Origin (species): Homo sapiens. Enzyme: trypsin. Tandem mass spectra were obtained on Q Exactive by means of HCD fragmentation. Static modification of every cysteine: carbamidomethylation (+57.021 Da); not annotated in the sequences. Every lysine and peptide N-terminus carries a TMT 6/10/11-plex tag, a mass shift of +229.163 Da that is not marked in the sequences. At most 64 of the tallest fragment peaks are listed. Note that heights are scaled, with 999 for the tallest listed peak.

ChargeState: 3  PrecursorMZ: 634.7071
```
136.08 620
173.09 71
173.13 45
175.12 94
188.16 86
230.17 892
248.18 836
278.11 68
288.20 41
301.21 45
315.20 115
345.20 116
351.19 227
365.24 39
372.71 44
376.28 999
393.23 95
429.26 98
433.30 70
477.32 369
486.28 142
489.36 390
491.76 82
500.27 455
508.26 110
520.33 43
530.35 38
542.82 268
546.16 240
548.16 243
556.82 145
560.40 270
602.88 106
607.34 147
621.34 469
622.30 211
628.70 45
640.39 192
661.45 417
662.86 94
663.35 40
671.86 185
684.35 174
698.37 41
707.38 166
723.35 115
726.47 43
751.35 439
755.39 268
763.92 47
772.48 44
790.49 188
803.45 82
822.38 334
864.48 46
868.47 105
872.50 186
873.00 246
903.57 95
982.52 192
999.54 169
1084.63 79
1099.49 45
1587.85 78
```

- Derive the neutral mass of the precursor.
  From (m/z − 1.00728) × 3 we get 1901.099 Da.

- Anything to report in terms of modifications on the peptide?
  The answer is no.

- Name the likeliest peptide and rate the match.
  AERDALNIETAIK
P(correct): 0.99

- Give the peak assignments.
  173.09: int(TA), 230.17: intact tag, 301.21: b1, 351.19: b4^2, 376.28: y1, 489.36: y2, 491.76: b7-17^2, 500.27: b7^2, 556.82: b8^2, 560.40: y3, 621.34: b9^2, 628.70: precursor-18^3, 661.45: y4, 662.86: b10-18^2, 663.35: b10-17^2, 671.86: b10^2, 684.35: b4-17, 698.37: b11-18^2, 707.38: b11^2, 755.39: b5-17, 763.92: b12^2, 772.48: y5-18, 790.49: y5, 868.47: b6-17, 903.57: y6, 982.52: b7-17, 999.54: b7

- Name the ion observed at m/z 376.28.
  That peak, m/z 376.28, is y1: the last residue (K), charge 1+.